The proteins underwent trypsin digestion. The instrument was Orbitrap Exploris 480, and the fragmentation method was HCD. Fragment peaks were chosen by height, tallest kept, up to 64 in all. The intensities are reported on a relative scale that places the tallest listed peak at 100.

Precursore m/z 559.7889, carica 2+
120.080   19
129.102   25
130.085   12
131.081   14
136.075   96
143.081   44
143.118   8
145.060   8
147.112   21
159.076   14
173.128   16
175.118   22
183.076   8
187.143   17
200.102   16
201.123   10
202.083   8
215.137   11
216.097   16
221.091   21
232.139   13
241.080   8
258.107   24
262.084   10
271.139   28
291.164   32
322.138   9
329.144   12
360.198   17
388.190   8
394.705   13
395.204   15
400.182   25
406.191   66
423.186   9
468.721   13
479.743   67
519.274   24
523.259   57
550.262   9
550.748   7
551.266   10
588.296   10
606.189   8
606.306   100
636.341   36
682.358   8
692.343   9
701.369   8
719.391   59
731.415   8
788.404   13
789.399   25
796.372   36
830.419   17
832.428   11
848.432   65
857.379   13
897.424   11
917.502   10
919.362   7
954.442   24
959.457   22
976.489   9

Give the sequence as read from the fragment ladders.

Precursor: m/z 559.7889; charge: 2+; neutral mass: 1117.563 Da.

y-ion series, C-terminus onward, starting at 19.018 (water plus a proton):
y1 147.112: +128.094 = K
y3 291.164: +144.052 = perhaps G + S (order unknown)
y4 406.191: +115.027 = possibly D
y5 519.274: +113.083 = L/I
y6 606.306: +87.032 = S
y7 719.391: +113.085 = L/I
y8 848.432: +129.041 = E
y9 976.489: +128.057 = Q
Delta (MH+ - last y): 142.08 = possibly A + A

Stepping through the b ions from the N-terminus, beginning from a proton (1.007):
b2 143.081: +142.074 = possibly A + A
b3 271.139: +128.058 = Q
b4 400.182: +129.043 = E

Putting the steps together: (142.074 Da)QELSL(115.027 Da)(144.052 Da)K. This is not a full sequence. L = Leu or Ile.

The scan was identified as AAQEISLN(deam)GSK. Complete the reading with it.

Gap 142.074 -> AA (142.074)
Gap 115.027 -> N(deam) (115.027)
Gap 144.052 -> GS (144.053)
Peptide mass: 1117.562 Da (calculated).

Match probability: 99%
Assigned peaks: 606.31 = y6, 479.74 = y9-H2O^2, 406.19 = y4, 848.43 = y8, 719.39 = y7, 143.08 = b2, 291.16 = y3, 271.14 = b3, 129.10 = y1-H2O, 400.18 = b4, 954.44 = b10-H2O, 519.27 = y5, 258.11 = internal-QE, 959.46 = y9-NH3, 147.11 = y1, 360.20 = y7^2, 830.42 = y8-H2O, 173.13 = internal-IS-CO, 200.10 = internal-AQ, 329.14 = internal-AQE, 130.09 = y1-NH3, 588.30 = y6-H2O, 201.12 = internal-IS, 551.27 = prec-NH3^2, 976.49 = y9, 145.06 = internal-GS